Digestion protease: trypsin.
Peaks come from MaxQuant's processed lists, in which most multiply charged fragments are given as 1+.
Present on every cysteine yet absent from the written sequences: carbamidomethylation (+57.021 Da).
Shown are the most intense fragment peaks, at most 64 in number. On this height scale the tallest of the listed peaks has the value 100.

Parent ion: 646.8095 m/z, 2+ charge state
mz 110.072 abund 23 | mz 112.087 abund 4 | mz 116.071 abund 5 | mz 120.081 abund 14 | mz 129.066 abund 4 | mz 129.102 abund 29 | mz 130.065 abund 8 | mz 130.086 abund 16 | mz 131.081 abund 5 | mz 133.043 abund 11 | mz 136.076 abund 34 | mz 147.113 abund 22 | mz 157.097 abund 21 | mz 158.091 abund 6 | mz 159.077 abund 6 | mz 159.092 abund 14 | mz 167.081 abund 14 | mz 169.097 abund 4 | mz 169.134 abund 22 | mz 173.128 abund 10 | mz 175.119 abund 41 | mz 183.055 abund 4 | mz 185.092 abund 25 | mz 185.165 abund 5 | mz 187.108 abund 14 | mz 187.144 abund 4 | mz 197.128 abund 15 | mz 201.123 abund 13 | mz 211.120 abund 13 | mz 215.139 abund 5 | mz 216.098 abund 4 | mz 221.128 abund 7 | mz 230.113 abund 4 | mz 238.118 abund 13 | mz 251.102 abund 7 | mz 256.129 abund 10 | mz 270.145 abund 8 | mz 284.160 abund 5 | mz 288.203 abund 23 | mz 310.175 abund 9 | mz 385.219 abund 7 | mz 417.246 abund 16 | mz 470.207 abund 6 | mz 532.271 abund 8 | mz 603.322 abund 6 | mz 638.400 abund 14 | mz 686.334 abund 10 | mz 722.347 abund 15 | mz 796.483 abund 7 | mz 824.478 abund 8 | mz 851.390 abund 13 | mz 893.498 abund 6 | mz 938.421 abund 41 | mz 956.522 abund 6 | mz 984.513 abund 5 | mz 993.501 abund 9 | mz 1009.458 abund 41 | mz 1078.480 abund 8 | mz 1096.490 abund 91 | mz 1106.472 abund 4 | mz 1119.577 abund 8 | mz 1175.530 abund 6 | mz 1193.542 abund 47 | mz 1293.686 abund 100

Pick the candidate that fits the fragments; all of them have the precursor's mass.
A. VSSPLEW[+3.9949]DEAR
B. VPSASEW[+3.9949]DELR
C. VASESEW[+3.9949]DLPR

B; VPSASEW[+3.9949]DELR.

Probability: 0.90
Fragment annotation: {"Imm-R-NH3": 112.087, "int SA-CO": 131.081, "int PS-CO": 157.097, "y1-NH3": 158.091, "int SA": 159.077, "Imm-W": 159.092, "int PS-H2O": 167.081, "a2": 169.134, "y1": 175.119, "int PS": 185.092, "b2": 197.128, "int PSA-H2O": 238.118, "int PSA": 256.129, "b3": 284.160, "y2": 288.203, "y3": 417.246, "y4": 532.271, "y5": 722.347, "y6": 851.390, "y7": 938.421, "y8": 1009.458, "y9-H2O": 1078.480, "y9": 1096.490, "y10-H2O": 1175.530, "y10": 1193.542}